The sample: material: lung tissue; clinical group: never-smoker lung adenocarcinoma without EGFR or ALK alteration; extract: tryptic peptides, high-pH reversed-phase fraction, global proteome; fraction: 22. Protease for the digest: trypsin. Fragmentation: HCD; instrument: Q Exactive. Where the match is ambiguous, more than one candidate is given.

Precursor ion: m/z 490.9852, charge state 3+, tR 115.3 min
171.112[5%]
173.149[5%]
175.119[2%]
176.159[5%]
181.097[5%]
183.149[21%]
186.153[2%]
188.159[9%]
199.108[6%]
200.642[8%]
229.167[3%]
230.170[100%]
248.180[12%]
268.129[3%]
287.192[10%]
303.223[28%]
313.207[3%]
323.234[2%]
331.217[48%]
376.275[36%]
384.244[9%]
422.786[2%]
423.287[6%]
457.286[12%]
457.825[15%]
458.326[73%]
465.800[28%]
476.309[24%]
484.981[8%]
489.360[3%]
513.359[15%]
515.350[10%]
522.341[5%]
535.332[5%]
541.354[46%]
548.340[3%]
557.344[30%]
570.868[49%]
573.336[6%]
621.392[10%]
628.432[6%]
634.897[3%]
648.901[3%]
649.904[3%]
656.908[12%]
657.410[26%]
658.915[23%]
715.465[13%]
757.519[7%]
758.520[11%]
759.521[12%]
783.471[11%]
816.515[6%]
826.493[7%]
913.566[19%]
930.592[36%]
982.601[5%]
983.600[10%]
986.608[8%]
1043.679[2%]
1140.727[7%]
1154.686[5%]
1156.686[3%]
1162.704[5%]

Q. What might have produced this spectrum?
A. [TMT6plex]-TPIPTSLRK[TMT6plex] (0.99)

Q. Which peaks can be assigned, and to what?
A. [(376.275, "y1"), (323.234, "y3++"), (930.592, "y6"), (465.800, "y6++"), (1043.679, "y7"), (522.341, "y7++"), (1140.727, "y8"), (570.868, "y8++"), (331.217, "b1"), (541.354, "b3"), (826.493, "b6"), (548.340, "b8++"), (515.350, "y2-NH3"), (628.432, "y3-NH3"), (715.465, "y4-NH3"), (816.515, "y5-NH3"), (913.566, "y6-NH3"), (457.286, "y6-NH3++"), (303.223, "a1"), (513.359, "a3"), (484.981, "p-H2O+++"), (171.112, "internal PT-CO"), (181.097, "internal PT-H2O"), (199.108, "internal PT"), (230.170, "whole tag")]